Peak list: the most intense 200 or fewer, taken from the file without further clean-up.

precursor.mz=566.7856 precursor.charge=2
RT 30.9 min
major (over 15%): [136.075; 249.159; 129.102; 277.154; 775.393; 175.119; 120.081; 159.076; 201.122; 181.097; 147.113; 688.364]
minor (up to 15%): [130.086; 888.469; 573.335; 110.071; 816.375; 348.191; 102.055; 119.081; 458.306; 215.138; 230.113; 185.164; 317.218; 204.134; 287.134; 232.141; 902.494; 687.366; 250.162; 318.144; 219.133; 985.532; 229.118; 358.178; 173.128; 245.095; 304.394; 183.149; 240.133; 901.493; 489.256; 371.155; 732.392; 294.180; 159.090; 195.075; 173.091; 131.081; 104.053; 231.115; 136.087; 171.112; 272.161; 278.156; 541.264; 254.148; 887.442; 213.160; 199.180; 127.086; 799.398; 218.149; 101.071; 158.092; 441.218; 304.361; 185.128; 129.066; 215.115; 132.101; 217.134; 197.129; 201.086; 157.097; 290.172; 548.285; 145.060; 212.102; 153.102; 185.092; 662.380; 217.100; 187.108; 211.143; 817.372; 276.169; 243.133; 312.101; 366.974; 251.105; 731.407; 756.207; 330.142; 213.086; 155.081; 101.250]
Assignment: M[Oxidation]PISDDLLGR
Probability: 99%
PTMs: oxidation on M1; Calculated monoisotopic mass: 1131.5594 Da; Mass error: -2.4 ppm; Intensity explained: 19%; Bonds covered: 8 of 9
Peak annotations: y7 = 775.393, y1 = 175.119, b2-64 = 181.097, y6 = 688.364, y8 = 888.469, y5 = 573.335, y4 = 458.306, y2 = 232.141, y9 = 985.532, b3 = 358.178, b2 = 245.095, b3-64 = 294.180, Imm-M = 104.053, y1-17 = 158.092, y2-17 = 215.115, a2 = 217.100

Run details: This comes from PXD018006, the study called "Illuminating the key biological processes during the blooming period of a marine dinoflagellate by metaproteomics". Species sampled: Prorocentrum donghaiense. Conditions of this sample: material: cells (field phytoplankton); setting: coastal sea, dinoflagellate bloom area; extract: tryptic peptides, high-pH reversed-phase fraction. The proteins had been digested by trypsin. The spectra come from Q Exactive HF, and fragmentation was by HCD.